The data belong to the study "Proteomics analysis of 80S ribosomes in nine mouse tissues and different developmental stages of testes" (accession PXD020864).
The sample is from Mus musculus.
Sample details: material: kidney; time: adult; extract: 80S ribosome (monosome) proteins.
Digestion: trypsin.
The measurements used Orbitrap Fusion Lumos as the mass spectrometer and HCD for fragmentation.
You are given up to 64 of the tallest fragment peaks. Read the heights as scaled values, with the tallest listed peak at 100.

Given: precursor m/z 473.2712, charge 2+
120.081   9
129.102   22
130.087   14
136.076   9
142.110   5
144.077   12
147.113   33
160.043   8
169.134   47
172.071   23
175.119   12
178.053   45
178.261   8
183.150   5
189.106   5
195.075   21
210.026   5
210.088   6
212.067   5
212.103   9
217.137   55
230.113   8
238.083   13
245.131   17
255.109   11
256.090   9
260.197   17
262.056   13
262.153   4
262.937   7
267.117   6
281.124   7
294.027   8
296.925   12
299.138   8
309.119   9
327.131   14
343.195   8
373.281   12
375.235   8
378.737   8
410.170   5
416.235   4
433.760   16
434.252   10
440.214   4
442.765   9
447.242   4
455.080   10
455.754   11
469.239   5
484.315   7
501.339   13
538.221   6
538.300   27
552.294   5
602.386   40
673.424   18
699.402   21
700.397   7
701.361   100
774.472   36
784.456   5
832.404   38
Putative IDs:
* [Carbamyl]-QTATQLLK: probable
PTMs: carbamylation on the N-terminus
Chemical formula: C40H72N12O14
Calculated mass: 944.5291 Da
Explained intensity: 31%
Bond coverage: 7 of 7
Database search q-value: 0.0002
Source protein: Large ribosomal subunit protein eL8 (Rpl7a, P12970)
Protein positions: 90-97
Taxon: Mus musculus
Precursor neutral mass: 944.528 Da
Matched peaks: 602.39 is y5, 774.47 is y7, 147.11 is y1, 172.07 is b1, 129.10 is y1-H2O, 673.42 is y6, 260.20 is y2, 327.13 is b3-NH3, 130.09 is y1-NH3, 501.34 is y4, 373.28 is y3, 144.08 is a1, 255.11 is b2-H2O, 256.09 is b2-NH3, 378.74 is y7-H2O²⁺, 343.20 is internal TQL, 484.32 is y4-NH3